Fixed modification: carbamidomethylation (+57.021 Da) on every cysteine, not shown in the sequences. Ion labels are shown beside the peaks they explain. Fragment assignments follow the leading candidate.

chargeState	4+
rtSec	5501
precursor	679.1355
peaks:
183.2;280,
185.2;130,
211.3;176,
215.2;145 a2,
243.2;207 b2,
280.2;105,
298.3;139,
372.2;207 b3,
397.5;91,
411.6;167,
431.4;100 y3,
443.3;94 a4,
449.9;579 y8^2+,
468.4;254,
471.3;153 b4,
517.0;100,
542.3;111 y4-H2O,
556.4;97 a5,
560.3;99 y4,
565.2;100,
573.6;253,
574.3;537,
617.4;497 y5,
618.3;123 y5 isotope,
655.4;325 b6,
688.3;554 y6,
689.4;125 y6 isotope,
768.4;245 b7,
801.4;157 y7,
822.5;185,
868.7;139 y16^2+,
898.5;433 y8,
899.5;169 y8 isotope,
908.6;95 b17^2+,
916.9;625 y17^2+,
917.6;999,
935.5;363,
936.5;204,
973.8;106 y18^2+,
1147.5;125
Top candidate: LEEVIALLPGAERPTILPLAGEQQR
Confidence: high
Mods: none
Explained intensity: 56%
Bonds covered: 13 of 24

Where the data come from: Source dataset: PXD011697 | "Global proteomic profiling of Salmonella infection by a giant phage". The sample: organism: Salmonella enterica serovar Typhimurium; material: cells; medium: M9CA medium with glucose. The enzyme used for digestion was trypsin. Spectra were acquired on Orbitrap Fusion Lumos. The fragment scans are low resolution (about ±0.5 m/z).